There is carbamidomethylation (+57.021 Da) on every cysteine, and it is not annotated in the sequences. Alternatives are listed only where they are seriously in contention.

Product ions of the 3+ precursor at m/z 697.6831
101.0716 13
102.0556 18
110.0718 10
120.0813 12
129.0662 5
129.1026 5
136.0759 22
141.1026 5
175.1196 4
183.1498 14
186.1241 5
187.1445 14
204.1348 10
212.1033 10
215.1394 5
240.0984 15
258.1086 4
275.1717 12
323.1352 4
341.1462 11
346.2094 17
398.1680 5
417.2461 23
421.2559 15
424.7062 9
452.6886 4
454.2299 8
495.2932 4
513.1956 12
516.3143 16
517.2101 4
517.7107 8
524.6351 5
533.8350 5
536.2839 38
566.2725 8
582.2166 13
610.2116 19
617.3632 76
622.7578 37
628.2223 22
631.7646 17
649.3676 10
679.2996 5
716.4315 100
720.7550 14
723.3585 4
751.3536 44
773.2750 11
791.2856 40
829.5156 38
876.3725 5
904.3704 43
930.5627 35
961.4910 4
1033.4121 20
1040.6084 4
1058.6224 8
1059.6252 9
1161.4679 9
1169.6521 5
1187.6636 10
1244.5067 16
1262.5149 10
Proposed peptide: PAGGDDDYIEQTLVTVAAAGK
Match confidence: high, 98%
Next best: nothing close
Mods: none | Monoisotopic mass: 2090.0168 Da | Backbone bonds with an ion: 15 of 20 | Protein match: Transcriptional repressor protein YY1 (YY1, P25490) | Residues: 138-158 | Observed mass: 2090.027 Da | Residues the ladder does not order: P1-D5, G20-K21
Assigned peaks: y8 at 716.4315, y7 at 617.3632, b9 at 904.3704, b8 at 791.2856, y9 at 829.5156, y10 at 930.5627, y5 at 417.2461, immonium Y at 136.0759, b7 at 628.2223, b10 at 1033.4121, b7-18 at 610.2116, immonium E at 102.0556, y4 at 346.2094, y6 at 516.3143, b12-18 at 1244.5067, internal-EQ-18 at 240.0984, internal-TL-28 at 187.1445, immonium Q at 101.0716, b6 at 513.1956, y3 at 275.1717, b8-18 at 773.2750, y2 at 204.1348, y12 at 1187.6636, b12 at 1262.5149, y11 isotope at 1059.6252, b11 at 1161.4679, y11 at 1058.6224, y1-18 at 129.1026, y12-18 at 1169.6521, a9 at 876.3725, a2 at 141.1026, b5 at 398.1680, internal-AG at 129.0662, y2-18 at 186.1241, internal-TL at 215.1394, y11-18 at 1040.6084, internal-EQ at 258.1086

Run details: The sample derives from Homo sapiens. Conditions of this sample: strain: U2OS; material: cells; method: Q Exactive HF; fraction: F2. These are HCD spectra.